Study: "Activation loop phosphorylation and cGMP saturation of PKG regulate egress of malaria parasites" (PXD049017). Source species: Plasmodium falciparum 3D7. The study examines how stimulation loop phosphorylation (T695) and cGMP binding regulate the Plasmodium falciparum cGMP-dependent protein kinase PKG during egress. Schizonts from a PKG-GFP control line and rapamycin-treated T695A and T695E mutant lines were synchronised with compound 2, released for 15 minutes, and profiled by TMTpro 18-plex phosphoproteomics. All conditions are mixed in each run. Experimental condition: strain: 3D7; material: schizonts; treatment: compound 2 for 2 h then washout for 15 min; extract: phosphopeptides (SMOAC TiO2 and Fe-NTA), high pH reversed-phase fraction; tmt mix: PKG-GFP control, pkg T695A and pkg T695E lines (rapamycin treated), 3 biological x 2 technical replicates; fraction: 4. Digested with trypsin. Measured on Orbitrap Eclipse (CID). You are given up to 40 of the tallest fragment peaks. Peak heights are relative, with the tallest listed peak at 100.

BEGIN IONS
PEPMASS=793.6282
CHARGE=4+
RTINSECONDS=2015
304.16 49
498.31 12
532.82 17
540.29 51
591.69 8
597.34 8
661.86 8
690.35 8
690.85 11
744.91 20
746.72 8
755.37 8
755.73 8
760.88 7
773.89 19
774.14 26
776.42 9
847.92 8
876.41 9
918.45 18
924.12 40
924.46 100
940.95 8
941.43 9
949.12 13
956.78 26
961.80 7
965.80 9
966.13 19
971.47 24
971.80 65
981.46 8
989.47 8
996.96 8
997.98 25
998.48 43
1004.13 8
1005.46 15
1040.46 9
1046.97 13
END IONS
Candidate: (tmtpro)-K(tmtpro)EES(ph)EENEENADNNK(tmtpro)DER
Reliability: very high, 99%
Competing matches: none found
Theoretical neutral mass: 3170.4823 Da; Mass error: +0.5 ppm; Share of listed intensity explained: 44%; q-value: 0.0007; From protein: Ubiquitin carboxyl-terminal hydrolase, putative (PF3D7_0726500, Q8IBJ1); Organism: Plasmodium falciparum; Residues the ladder does not order: K1-E3, N7-E9, N10-D12, N13-K15, E17-R18
What each peak is: 540.29: y6²⁺, 304.16: y2, 998.48: b12-H3PO4²⁺ iso1, 956.78: b16³⁺, 997.98: b12-H3PO4²⁺, 918.45: b15³⁺, 532.82: b4-H3PO4²⁺, 1005.46: y14²⁺, 1046.97: b12²⁺, 498.31: b3²⁺, 690.85: y9²⁺ iso1, 776.42: internal-DNNK(tmtpro), 876.41: y12²⁺, 847.92: b9-H3PO4²⁺, 690.35: y9²⁺, 597.34: b5-H3PO4²⁺, 661.86: b6-H3PO4²⁺, 940.95: y13²⁺